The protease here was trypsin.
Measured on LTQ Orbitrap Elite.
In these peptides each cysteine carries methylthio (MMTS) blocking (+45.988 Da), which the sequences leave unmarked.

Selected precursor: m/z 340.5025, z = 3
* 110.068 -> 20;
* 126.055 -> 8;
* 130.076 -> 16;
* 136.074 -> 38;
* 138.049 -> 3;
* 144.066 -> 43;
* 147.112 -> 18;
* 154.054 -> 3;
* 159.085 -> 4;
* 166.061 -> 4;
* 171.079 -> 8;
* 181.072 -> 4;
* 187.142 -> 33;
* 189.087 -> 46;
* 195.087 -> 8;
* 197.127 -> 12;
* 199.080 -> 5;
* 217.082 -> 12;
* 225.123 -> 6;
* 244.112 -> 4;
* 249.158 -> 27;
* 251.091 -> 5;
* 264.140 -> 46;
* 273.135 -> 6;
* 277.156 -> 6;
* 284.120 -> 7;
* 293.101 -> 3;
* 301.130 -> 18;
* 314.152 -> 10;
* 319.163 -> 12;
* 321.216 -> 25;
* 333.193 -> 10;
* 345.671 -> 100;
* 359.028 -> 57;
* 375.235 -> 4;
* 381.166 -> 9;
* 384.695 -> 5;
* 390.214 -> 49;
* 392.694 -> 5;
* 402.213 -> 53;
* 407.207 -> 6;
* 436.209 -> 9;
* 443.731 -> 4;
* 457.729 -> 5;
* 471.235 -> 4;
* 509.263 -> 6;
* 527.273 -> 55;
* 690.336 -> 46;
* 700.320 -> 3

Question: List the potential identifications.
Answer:
1. DTLYHGWK - secure

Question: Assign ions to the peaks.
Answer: Y immonium 136.074, y1 147.112, a2 189.087, int. HG 195.087, b2 217.082, int. LY-CO 249.158, y4++ 264.140, int. YH-CO 273.135, int. LY 277.156, int. YH 301.130, y2 333.193, y5++ 345.671, int. HGW 381.166, y3 390.214, y6++ 402.213, y7-H2O++ 443.731, int. LYHG 471.235, y4-H2O 509.263, y4 527.273, y5 690.336

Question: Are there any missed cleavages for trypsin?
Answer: None.

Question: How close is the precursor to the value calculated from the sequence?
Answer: We calculate m/z 340.5030, so the error is -1.5 ppm.

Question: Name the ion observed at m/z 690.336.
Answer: mz=690.336; ion=y5; description=the last 5 residues (YHGWK), charge 1+

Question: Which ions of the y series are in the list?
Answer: y1, y2, y3, y4, y5 and y6.